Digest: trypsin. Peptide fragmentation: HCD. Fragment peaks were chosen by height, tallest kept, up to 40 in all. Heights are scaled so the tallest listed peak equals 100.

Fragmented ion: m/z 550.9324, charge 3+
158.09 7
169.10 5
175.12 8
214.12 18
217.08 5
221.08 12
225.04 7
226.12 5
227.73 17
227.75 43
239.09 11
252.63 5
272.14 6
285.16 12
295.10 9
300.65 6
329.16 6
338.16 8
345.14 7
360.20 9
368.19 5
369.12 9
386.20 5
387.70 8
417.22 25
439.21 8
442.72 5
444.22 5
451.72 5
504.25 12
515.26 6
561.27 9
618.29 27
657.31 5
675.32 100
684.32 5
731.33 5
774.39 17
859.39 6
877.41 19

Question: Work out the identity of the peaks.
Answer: y_1 at 175.12, y_4 at 360.20, y_5 at 417.22, y_6 at 504.25, y_6++ at 252.63, y_7 at 561.27, y_8 at 618.29, y_9 at 675.32, y_9++ at 338.16, y_10 at 774.39, y_10++ at 387.70, y_11++ at 451.72, b_3 at 214.12, b_4 at 285.16, b_5 at 386.20, b_9 at 877.41, y_1-NH3 at 158.09, y_7-H2O++ at 272.14, y_8-H2O++ at 300.65, y_9-H2O at 657.31, y_9-H2O++ at 329.16, y_11-H2O++ at 442.72, b_5-H2O at 368.19, b_6-H2O at 515.26, b_8-H2O at 731.33, b_9-H2O at 859.39, internal SE at 217.08, internal SEQ at 345.14

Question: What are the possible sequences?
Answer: {"AAAATFSEQVGGGSGGAGR": 0.99}